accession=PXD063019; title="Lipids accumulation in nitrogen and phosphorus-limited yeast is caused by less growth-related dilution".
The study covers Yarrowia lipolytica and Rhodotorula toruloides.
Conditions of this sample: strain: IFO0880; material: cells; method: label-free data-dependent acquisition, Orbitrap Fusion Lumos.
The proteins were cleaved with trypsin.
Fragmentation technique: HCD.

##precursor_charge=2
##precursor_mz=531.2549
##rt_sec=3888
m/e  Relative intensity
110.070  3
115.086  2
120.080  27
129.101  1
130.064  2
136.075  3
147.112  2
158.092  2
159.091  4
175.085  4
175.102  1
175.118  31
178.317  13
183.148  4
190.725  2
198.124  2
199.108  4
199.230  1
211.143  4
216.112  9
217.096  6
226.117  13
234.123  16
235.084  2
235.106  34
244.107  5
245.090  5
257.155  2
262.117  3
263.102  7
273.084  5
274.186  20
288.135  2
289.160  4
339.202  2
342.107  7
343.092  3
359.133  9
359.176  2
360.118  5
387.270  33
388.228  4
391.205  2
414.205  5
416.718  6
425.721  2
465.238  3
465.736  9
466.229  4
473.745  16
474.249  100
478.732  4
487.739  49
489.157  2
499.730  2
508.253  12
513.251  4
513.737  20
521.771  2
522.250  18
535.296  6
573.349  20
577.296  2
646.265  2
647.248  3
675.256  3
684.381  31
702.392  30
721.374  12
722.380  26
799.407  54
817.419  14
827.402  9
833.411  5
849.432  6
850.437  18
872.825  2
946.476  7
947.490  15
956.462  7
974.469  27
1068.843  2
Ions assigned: 175.118 y(1), 274.186 y(2), 387.270 y(3), 573.349 y(4), 702.392 y(5), 817.419 y(6), 245.090 b(2), 360.118 b(3), 489.157 b(4), 158.092 y(1)-17, 684.381 y(5)-18, 799.407 y(6)-18, 946.476 y(7)-18, 473.745 y(7)-18^2, 342.107 b(3)-18, 343.092 b(3)-17, 217.096 a(2), 522.250 parent-18^2, 120.080 imm F, 159.091 imm W
Rank 1: N[Ammonia-loss]FDEWIVR, 75%; else another sequence or form, 25%